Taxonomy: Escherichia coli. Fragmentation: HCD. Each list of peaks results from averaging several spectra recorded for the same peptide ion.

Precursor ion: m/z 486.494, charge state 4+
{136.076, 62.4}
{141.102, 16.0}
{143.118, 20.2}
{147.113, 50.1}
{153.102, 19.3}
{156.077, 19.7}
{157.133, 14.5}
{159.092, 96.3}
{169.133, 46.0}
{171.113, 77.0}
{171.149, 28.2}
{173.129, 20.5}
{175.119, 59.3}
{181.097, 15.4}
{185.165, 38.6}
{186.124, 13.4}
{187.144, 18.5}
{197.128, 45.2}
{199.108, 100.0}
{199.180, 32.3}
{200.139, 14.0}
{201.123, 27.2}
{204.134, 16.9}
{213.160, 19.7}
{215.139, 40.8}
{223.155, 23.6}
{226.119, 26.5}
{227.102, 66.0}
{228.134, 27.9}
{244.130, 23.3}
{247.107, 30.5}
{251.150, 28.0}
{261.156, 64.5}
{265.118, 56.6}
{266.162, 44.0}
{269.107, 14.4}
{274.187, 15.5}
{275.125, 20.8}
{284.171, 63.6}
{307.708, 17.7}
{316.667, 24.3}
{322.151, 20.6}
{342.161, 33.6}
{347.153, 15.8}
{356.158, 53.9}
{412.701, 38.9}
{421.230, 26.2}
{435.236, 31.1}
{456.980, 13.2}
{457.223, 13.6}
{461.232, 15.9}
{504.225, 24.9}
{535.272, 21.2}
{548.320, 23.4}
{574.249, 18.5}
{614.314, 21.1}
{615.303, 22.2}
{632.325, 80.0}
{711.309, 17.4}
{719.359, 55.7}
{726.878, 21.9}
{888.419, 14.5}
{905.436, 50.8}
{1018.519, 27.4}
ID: TPEYPSHLIWSPNHHK
Match confidence: 0.99
Chemical formula: C90H127N25O24 | Theoretical neutral mass: 1941.9486 Da | Intensity explained: 46% | Protein: Putative lipopolysaccharide heptosyltransferase 4 (waaU, P27242) | Residues: 310-325 | Residues whose order the peaks leave open: E3-Y4, P5-L8
Marked peaks: 199.108 = b2, 159.092 = immonium W, 632.325 = y5, 171.113 = a2, 284.171 = y2, 136.076 = immonium Y, 719.359 = y6, 905.436 = y7, 147.113 = y1, 266.162 = y2-H2O, 435.236 = internal PSHL, 1018.519 = y8, 421.230 = y3, 316.667 = y5²⁺, 548.320 = internal PSHLI, 615.303 = y5-NH3, 726.878 = y12²⁺, 535.272 = y4, 322.151 = internal PSH, 574.249 = internal PEYPS, 711.309 = internal PEYPSH, 461.232 = y15⁴⁺, 181.097 = b2-H2O, 888.419 = y7-NH3